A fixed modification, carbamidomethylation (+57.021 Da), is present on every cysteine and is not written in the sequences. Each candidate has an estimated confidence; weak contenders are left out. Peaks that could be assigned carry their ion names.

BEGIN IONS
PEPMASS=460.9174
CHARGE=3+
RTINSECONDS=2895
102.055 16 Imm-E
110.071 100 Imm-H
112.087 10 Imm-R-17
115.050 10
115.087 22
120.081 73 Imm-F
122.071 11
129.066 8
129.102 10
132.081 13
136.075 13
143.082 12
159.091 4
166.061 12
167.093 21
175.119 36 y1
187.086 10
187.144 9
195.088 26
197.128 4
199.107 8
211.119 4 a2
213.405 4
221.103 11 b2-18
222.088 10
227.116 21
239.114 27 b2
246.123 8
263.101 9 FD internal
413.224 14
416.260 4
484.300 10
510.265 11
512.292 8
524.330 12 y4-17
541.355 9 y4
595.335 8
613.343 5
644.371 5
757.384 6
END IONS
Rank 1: THFDIPEPIRR
Confidence: fairly high, 90%
Molecular formula: C62H97N19O17 | Theoretical neutral mass: 1379.7310 Da | Mass error: -0.4 ppm | Matched intensity: 50% | Bonds covered: 3 of 10 | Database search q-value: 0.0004 | Residues the ladder does not order: T1-H2, F3-E7, P8-R10

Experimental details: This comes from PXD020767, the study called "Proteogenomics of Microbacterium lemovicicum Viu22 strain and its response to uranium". Sample organism: Microbacterium sp. LEw-1055. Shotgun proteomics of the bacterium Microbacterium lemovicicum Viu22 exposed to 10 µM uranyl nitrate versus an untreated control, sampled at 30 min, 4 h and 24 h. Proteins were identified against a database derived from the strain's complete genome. Sample details: strain: Viu22. The digesting enzyme was trypsin. The data come from Q Exactive HF.